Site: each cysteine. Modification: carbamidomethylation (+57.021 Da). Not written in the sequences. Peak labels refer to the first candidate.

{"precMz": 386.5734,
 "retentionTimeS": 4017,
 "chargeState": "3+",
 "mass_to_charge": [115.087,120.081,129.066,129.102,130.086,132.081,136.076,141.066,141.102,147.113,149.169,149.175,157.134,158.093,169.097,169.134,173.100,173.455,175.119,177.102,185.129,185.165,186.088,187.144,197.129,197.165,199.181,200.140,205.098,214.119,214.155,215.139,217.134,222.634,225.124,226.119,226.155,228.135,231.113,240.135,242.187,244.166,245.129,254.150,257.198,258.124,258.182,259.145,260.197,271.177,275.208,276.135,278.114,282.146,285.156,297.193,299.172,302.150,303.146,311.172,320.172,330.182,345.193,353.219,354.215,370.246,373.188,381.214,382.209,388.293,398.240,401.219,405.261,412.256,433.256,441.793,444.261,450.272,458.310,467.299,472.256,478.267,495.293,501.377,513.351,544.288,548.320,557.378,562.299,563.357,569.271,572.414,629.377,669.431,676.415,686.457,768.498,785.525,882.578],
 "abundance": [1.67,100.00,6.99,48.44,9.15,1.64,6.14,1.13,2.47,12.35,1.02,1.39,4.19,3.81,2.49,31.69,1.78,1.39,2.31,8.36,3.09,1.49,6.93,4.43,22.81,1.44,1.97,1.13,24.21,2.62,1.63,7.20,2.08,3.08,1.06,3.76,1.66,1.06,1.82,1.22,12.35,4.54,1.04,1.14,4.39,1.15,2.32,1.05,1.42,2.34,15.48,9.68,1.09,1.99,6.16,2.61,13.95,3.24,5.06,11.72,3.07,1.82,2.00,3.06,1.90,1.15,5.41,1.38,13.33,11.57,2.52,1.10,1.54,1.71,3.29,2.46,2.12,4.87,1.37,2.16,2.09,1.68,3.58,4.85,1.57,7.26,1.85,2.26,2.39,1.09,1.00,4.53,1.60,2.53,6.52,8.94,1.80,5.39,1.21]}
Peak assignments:
147.113  y1 +K
275.208  y2 +K
388.293  y3 +L
501.377  y4 +I
572.414  y5 +A
686.457  y6 +N
785.525  y7 +V
882.578  y8 +P
441.793  y8^2
205.098  b2 +FG
276.135  b3 +A
373.188  b4 +P
472.256  b5 +V
129.102  y1-18
130.086  y1-17
257.198  y2-18
258.182  y2-17
669.431  y6-17
768.498  y7-17
258.124  b3-18
569.271  b6-17
177.102  a2
345.193  a4
444.261  a5
129.066  int(GA)
141.102  int(AP-28)
157.134  int(AI-28)
158.093  int(NA-28)
169.097  int(AP)
169.134  int(PV-28)
185.129  int(AI)
186.088  int(NA)
197.129  int(PV)
214.119  int(VN)
226.119  int(GAP)
242.187  int(LK)
285.156  int(VNA)
299.172  int(NAI)
311.172  int(PVN)
382.209  int(APVN)
398.240  int(VNAI)
412.256  int(NAIL)
495.293  int(PVNAI)
120.081  F immonium
Likeliest peptide: FGAPVNAILKK, confident
Formula: C55H92N14O13
Intensity explained: 78%
Backbone bonds with an ion: 9 of 10
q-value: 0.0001
Protein match: Metallo-beta-lactamase domain protein (fprA, D5RFV7)
Species: Fusobacterium nucleatum

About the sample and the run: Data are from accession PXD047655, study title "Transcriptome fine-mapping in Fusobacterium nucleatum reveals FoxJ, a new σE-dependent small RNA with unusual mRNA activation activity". Species: Fusobacterium nucleatum subsp. nucleatum ATCC 23726. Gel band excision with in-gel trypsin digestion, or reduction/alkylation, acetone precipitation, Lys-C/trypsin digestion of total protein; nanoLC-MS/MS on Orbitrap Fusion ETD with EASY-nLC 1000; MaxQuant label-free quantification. Experimental condition: strain: ATCC 23726; material: cells; genome: NZ_CP028109.1. Digestion of the proteins employed trypsin. Spectra were recorded on Orbitrap Fusion using HCD fragmentation.